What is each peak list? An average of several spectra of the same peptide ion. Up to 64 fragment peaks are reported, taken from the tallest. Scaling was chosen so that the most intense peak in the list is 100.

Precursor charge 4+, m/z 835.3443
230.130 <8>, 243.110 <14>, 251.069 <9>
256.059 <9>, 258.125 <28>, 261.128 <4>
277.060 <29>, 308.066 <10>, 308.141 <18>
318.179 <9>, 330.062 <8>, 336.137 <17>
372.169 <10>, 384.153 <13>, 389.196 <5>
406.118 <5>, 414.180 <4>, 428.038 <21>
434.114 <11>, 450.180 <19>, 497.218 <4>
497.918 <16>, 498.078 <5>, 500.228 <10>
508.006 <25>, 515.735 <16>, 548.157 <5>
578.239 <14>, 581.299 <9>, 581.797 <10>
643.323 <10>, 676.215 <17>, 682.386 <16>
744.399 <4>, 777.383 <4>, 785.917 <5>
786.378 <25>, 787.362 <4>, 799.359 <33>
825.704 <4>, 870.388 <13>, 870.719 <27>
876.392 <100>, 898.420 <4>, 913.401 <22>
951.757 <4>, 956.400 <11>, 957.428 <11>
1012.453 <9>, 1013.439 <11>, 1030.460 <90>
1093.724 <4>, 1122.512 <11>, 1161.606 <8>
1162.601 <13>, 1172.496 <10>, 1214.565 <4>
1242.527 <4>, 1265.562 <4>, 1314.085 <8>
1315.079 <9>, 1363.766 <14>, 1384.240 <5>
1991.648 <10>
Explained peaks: 318.18 is y3, 384.15 is int PGNN[Deamidated], 515.74 is y11++, 870.72 is y25+++, 876.39 is y9, 1012.45 is y19++, 1013.44 is y11-NH3, 1030.46 is y11
Peptide call: MAWN[Deamidated]QPGNN[Deamidated]GQDRDPWGS[Phospho]SKPGGNSEGNGNK
Estimated confidence: 30%
Other candidates: MAWNQPGN[Deamidated]N[Deamidated]GQDRDPWGS[Phospho]SKPGGNSEGNGNK (20%); MAWN[Deamidated]QPGN[Deamidated]NGQDRDPWGS[Phospho]SKPGGNSEGNGNK (5%); something unlisted (45%)

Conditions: Origin (species): Escherichia coli. These are HCD spectra.